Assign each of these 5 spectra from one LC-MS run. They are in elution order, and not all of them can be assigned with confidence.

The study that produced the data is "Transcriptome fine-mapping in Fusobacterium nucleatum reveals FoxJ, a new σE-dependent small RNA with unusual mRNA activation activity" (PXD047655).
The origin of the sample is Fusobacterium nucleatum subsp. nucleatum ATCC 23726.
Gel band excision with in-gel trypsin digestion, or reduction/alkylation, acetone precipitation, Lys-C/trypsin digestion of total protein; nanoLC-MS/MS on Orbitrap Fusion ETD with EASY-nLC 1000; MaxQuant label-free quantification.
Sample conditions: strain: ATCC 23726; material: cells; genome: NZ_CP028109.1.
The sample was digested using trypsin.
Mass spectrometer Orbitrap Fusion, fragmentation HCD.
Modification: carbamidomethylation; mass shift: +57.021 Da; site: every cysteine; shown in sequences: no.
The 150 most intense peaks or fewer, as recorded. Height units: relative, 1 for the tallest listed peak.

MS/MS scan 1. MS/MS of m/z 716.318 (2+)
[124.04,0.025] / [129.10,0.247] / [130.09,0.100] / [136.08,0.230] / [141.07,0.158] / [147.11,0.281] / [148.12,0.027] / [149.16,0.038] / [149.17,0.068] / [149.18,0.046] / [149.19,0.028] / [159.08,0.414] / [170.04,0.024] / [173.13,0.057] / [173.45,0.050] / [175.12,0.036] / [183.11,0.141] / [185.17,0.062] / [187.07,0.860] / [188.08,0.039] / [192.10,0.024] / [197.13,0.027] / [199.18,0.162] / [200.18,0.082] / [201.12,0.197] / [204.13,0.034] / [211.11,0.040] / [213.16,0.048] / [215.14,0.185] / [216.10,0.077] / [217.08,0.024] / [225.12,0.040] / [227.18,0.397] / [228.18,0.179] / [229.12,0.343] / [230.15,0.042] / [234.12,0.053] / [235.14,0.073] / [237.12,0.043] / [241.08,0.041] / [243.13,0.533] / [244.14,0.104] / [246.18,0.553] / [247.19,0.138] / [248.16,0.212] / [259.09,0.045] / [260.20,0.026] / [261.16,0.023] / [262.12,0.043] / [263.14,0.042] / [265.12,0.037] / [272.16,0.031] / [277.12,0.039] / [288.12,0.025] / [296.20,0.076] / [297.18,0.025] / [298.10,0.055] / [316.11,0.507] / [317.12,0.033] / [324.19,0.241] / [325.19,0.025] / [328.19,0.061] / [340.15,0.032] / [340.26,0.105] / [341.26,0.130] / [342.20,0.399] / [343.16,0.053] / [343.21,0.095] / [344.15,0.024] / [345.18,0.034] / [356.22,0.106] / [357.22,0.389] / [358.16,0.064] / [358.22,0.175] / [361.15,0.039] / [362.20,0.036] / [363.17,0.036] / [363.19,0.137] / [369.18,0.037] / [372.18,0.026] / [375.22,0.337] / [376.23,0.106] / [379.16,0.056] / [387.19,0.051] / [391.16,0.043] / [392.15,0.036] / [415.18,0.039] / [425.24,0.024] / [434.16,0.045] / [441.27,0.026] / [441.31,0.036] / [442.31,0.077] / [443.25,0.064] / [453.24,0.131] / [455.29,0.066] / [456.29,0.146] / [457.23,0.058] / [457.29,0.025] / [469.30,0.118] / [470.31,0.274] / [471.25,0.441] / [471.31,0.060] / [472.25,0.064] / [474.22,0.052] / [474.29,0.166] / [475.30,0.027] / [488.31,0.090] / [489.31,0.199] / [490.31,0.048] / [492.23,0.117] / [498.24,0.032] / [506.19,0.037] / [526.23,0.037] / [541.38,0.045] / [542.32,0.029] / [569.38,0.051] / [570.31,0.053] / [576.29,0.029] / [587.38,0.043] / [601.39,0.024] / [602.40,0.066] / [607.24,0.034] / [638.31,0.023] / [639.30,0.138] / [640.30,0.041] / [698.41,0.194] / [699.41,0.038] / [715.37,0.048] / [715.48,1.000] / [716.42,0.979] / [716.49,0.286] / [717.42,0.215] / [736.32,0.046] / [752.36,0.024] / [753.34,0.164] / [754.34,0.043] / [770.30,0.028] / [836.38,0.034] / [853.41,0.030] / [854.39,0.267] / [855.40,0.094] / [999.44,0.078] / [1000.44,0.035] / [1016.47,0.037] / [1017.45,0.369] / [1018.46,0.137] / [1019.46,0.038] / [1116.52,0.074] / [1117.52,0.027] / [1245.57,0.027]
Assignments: 187.07 b2, 316.11 b3, 159.08 a2, 1017.45 y8, 147.11 y1, 854.39 y7, 129.10 y1-H2O, 136.08 Imm-Y, 248.16 y2, 753.34 y6, 639.30 y5, 363.19 y3, 1018.46 y8 isotope, 492.23 y4, 130.09 y1-NH3, 855.40 y7 isotope, 999.44 y8-H2O, 1116.52 y9, 358.16 int EEV, 379.16 int YTN, 298.10 b3-H2O, 474.22 y4-H2O, 387.19 a4, 736.32 y6-NH3, 391.16 int NFE, 754.34 y6 isotope, 230.15 y2-H2O, 640.30 y5 isotope, 188.08 b2 isotope, 361.15 int YTN-H2O, 415.18 b4, 1019.46 y8 2nd isotope, 506.19 int NFEN(deam), 526.23 int YTNF, 392.15 int FEN(deam), 363.17 int TNF, 1000.44 y8-H2O isotope, 836.38 y7-H2O, 345.18 y3-H2O, 317.12 b3 isotope, 340.15 int EEV-H2O, 1245.57 y10, 1117.52 y9 isotope, 148.12 y1 isotope, 288.12 a3
Leading candidate: GEEVYTNFEN(deam)TK
Certainty: high
Other possibilities: n/a
Explained intensity: 31% | Cleavages seen: 10 of 11 | Precursor neutral mass: 1430.621 Da | Residues whose order the peaks leave open: G1-E2

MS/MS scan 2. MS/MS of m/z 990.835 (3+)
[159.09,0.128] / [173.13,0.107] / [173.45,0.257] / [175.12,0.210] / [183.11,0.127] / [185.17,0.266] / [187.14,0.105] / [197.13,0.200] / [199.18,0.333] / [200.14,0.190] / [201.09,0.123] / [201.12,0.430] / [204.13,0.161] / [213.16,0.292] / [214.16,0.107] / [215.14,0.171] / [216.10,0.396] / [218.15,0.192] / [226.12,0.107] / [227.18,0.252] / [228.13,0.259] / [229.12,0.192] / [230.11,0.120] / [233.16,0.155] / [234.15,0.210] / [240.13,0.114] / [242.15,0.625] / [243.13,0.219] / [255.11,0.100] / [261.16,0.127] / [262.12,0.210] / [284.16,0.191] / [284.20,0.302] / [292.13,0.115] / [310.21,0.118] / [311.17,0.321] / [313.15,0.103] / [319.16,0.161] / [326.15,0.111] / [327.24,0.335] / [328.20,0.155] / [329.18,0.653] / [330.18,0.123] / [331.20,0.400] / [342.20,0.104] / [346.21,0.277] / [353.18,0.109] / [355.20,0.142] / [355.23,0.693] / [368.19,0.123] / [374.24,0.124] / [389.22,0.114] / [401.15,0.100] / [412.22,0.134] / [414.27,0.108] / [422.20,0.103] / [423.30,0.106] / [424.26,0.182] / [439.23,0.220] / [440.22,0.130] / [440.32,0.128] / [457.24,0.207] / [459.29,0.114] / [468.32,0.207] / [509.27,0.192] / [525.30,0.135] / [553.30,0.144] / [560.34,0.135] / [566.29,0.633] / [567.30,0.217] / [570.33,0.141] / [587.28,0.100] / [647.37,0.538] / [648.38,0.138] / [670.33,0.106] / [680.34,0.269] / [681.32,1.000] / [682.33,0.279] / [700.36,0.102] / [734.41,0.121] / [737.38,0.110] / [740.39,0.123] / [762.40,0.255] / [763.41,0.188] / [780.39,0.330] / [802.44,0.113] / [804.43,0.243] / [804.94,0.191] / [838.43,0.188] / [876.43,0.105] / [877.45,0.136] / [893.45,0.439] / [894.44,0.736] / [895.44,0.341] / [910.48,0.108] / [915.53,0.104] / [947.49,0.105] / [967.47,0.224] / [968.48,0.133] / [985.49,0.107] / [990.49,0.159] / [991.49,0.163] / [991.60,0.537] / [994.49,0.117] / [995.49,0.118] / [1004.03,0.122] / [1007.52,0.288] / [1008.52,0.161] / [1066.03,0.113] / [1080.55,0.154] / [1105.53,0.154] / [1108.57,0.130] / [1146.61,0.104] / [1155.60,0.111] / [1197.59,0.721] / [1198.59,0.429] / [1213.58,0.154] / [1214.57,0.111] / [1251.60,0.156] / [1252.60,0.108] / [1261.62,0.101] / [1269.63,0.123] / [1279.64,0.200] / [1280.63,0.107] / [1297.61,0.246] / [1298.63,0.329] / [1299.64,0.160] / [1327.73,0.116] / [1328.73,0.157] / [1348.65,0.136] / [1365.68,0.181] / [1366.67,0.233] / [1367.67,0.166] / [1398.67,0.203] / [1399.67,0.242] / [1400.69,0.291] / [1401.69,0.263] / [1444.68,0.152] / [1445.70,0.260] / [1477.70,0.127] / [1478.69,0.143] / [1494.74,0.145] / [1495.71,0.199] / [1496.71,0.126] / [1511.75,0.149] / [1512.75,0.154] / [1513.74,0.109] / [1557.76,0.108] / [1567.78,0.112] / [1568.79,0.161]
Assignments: 681.32 y6, 894.44 y8, 329.18 b4, 566.29 y5, 242.15 b3, 201.12 y2-NH3, 895.44 y8 isotope, 780.39 y7, 311.17 b4-H2O, 1007.52 y9, 682.33 y6 isotope, 346.21 y3, 1366.67 y13, 439.23 b5-H2O, 567.30 y5 isotope, 457.24 b5, 1279.64 y12, 1495.71 y14, 218.15 y2, 509.27 y4, 200.14 y2-H2O, 1367.67 y13 isotope, 1008.52 y9 isotope, 328.20 y3-H2O, 553.30 b6-NH3, 1478.69 y14-NH3, 570.33 b6, 1348.65 y13-H2O, 440.22 b5-NH3, 1108.57 y10, 1477.70 y14-H2O, 1496.71 y14 isotope, 330.18 b4 isotope, 230.11 int TAG, 214.16 a3, 1261.62 y12-H2O
Leading candidate: GAISQISLTAGTFNIESGNTINVN(deam)GYQAK at M+1
Certainty: fairly high
Other possibilities: n/a
Explained intensity: 32% | Cleavages seen: 16 of 28 | Precursor neutral mass: 2969.483 Da (M+1 peak) | Residues whose order the peaks leave open: G1-I3, S7-I15, G18-N19, A28-K29

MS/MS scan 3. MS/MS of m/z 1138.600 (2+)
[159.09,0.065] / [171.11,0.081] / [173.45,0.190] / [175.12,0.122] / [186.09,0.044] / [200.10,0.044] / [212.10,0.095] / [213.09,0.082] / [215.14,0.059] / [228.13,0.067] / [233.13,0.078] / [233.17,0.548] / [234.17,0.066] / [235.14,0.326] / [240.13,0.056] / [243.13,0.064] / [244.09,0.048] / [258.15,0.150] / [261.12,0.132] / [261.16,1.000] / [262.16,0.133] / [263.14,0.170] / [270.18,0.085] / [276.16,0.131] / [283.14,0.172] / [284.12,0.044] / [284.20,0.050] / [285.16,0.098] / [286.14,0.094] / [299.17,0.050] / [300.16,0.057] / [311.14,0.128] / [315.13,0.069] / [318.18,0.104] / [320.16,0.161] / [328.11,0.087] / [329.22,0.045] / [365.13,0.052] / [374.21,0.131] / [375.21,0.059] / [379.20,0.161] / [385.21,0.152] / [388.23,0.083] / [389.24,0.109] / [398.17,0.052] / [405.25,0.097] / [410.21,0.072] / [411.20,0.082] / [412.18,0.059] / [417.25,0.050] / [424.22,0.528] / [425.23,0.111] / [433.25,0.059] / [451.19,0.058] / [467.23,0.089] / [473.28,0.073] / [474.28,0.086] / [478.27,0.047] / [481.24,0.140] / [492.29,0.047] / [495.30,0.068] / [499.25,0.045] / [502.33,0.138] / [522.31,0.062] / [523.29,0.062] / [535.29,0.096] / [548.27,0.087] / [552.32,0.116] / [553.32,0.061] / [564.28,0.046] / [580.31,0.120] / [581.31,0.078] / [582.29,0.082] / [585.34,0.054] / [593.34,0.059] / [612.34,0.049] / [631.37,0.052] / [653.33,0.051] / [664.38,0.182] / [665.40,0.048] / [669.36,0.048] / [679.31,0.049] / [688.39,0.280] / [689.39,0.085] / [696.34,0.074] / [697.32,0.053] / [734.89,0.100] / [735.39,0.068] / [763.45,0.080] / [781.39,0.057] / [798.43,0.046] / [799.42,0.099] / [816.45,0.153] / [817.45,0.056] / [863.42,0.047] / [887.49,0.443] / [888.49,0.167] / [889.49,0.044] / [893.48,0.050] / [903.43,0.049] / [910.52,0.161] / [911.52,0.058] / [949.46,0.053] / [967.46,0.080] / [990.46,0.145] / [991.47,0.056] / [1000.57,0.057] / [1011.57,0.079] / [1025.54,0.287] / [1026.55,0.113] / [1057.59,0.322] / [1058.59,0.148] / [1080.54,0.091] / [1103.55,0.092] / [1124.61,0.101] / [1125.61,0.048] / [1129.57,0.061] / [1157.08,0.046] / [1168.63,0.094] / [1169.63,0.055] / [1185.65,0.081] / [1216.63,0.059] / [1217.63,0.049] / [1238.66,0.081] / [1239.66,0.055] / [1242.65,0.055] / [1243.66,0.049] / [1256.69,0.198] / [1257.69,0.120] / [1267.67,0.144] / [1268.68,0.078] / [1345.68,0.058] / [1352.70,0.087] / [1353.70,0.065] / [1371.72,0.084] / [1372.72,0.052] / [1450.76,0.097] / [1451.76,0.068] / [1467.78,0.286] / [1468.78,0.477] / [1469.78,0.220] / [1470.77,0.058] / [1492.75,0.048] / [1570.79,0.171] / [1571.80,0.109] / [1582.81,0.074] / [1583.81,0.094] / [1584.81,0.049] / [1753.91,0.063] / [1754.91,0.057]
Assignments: 261.16 b2, 233.17 a2, 424.22 b3, 1468.78 y14, 887.49 y8, 235.14 int YV-CO, 1057.59 y10, 688.39 y6, 1469.78 y14 isotope, 1256.69 y12, 283.14 int FY-CO, 1570.79 b15-H2O, 263.14 int YV, 888.49 y8 isotope, 320.16 int YVG, 816.45 y7, 385.21 int VGID, 258.15 y2-H2O, 1058.59 y10 isotope, 502.33 y4, 262.16 b2 isotope, 276.16 y2, 311.14 int FY, 1257.69 y12 isotope, 580.31 b5, 552.32 a5, 425.23 b3 isotope, 389.24 y3, 1571.80 b15-H2O isotope, 734.89 y14(2+), 799.42 y7-NH3, 1450.76 y14-H2O, 286.14 int GID, 1168.63 y11-NH3, 1583.81 y15, 467.23 int FYVG, 328.11 int DPN(deam), 689.39 y6 isotope, 270.18 int VGI, 1371.72 y13, 213.09 int DP, 582.29 int PN(deam)AQGI, 171.11 int GI, 1185.65 y11, 410.21 int FYV, 315.13 int N(deam)AQ, 1451.76 y14-H2O isotope, 495.30 a4, 735.39 y14(2+) isotope, 234.17 a2 isotope, 243.13 int EL, 1753.91 y17, 523.29 b4, 215.14 int EL-CO, 433.25 int YVGI, 412.18 int PN(deam)AQ, 1470.77 y14 2nd isotope, 1000.57 y9, 1754.91 y17 isotope, 300.16 int GEL, 817.45 y7 isotope, 1169.63 y11-NH3 isotope, 1372.72 y13 isotope, 631.37 y5, 299.17 int QGI, 1584.81 y15 isotope, 798.43 y7-H2O, 186.09 int QG, 284.12 int PN(deam)A, 889.49 y8 2nd isotope, 200.10 int AQ
Leading candidate: LFYVGIDPN(deam)AQGIAQGELIEK
Certainty: high
Other possibilities: n/a
Explained intensity: 60% | Cleavages seen: 18 of 20 | Precursor neutral mass: 2275.185 Da | Residues whose order the peaks leave open: L1-F2, E20-K21

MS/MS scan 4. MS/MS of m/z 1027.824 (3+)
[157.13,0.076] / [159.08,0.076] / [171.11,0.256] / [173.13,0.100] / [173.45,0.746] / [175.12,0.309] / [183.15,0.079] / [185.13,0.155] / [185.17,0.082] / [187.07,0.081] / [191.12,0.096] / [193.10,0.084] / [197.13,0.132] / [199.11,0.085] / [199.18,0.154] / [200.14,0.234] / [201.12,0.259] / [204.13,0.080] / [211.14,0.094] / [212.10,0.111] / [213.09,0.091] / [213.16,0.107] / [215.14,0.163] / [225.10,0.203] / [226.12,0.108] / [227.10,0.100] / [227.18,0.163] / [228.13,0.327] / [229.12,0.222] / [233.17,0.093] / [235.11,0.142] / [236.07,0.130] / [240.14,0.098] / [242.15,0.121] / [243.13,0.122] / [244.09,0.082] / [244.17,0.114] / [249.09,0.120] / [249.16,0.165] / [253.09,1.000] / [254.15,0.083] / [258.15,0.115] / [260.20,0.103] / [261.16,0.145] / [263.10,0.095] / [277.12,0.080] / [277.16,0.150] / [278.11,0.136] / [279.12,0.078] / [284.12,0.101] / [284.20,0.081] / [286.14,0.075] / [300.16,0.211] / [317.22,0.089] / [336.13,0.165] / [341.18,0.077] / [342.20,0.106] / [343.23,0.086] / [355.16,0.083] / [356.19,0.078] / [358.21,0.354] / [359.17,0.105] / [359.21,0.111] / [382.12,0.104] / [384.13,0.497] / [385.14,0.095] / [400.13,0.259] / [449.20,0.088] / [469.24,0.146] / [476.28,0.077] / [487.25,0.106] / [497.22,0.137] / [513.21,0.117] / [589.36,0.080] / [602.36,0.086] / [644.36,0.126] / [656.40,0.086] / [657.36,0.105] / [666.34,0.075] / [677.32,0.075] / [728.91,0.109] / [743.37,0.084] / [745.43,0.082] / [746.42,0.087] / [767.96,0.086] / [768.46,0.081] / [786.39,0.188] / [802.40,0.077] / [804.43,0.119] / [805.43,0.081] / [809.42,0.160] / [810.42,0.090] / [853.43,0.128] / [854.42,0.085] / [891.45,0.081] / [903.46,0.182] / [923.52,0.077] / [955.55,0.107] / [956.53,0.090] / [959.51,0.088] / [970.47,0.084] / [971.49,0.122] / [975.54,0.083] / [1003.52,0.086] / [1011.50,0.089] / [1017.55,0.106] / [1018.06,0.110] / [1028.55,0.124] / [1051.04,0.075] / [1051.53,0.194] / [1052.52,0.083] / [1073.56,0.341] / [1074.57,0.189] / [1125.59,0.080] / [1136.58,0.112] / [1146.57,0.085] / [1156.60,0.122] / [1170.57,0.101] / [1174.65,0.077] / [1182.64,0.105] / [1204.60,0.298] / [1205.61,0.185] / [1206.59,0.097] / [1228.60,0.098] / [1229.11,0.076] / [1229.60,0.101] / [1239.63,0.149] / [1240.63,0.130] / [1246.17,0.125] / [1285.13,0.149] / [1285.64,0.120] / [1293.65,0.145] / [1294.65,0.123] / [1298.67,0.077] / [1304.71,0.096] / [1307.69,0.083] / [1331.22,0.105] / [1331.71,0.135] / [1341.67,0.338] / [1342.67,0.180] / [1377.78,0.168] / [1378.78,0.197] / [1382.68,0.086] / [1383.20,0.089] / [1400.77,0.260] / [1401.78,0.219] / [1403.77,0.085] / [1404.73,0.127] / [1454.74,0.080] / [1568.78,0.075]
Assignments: 253.09 b2, 1073.56 y10, 1341.67 y12, 175.12 y1, 1204.60 y11, 400.13 b3, 300.16 int LDA, 225.10 a2, 1074.57 y10 isotope, 1205.61 y11 isotope, 903.46 y8, 1342.67 y12 isotope, 336.13 b3-CH4SO, 853.43 y15(2+), 513.21 b4, 342.20 int ILD, 382.12 b3-H2O, 1170.57 y21(2+), 970.47 y17(2+), 1454.74 y13, 802.40 y7, 1568.78 y14, 677.32 b6-CH4SO
Leading candidate: DHM(ox)ILDALTDAYHNIHMGITAENIAER at M+1
Certainty: fairly high
Other possibilities: n/a
Explained intensity: 23% | Cleavages seen: 14 of 26 | Precursor neutral mass: 3080.450 Da (M+1 peak) | Residues whose order the peaks leave open: D1-H2, L5-D6, A7-D10, A11-Y12, G18-I19, A21-E26

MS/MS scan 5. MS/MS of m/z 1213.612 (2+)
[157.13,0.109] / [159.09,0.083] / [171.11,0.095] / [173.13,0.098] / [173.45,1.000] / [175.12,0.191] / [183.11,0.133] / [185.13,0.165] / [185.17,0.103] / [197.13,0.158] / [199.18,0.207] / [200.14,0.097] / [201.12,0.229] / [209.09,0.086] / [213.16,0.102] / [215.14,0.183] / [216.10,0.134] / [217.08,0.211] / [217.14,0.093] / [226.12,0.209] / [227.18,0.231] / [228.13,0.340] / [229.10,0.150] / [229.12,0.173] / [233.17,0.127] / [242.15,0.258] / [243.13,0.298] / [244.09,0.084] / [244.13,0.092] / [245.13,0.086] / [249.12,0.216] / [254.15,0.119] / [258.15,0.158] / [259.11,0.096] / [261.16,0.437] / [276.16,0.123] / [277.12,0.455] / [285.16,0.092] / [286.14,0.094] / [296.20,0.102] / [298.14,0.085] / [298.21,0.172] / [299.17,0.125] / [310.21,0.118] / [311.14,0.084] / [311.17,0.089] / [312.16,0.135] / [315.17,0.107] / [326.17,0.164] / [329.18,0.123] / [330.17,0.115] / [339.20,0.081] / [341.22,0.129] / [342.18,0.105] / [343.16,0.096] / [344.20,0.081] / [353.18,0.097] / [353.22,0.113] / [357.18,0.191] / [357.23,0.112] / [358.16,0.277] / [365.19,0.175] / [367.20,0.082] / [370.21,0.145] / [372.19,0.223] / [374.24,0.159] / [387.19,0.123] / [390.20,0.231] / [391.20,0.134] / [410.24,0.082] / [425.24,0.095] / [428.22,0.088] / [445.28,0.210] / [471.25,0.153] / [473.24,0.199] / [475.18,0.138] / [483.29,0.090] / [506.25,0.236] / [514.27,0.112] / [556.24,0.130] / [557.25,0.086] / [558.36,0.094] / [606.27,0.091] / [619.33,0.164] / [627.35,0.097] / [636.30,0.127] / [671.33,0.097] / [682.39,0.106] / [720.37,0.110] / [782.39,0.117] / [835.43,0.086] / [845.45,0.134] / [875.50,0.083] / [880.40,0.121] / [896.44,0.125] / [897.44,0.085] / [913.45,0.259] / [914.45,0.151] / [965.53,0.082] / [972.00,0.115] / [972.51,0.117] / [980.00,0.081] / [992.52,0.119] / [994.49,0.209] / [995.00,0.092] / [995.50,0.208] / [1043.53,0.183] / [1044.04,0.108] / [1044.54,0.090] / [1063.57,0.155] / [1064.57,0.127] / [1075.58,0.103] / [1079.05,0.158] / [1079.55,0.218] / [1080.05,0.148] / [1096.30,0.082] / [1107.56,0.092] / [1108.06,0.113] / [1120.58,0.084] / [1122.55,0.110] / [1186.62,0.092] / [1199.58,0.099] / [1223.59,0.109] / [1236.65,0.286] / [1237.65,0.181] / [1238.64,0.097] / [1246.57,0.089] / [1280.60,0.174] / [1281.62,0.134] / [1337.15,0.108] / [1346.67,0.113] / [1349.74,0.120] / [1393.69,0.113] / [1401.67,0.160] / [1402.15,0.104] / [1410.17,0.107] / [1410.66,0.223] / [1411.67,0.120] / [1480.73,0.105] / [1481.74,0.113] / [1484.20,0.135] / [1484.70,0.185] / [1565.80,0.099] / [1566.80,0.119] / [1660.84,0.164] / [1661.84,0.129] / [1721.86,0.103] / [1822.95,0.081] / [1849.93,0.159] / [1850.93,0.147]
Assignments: 277.12 b2, 1236.65 y11, 506.25 y4, 390.20 b3, 372.19 b3-H2O, 249.12 a2, 1237.65 y11 isotope, 619.33 y5, 258.15 y2-H2O, 896.44 y7, 276.16 y2, 387.19 y3-H2O, 1349.74 y12, 1566.80 y14 isotope, 782.39 y6, 1565.80 y14, 259.11 b2-H2O, 897.44 y7 isotope
Leading candidate: EFILEDISEIGAIVNYITEEK at M+1
Certainty: very low
Other possibilities: n/a
Precursor neutral mass: 2425.209 Da (M+1 peak)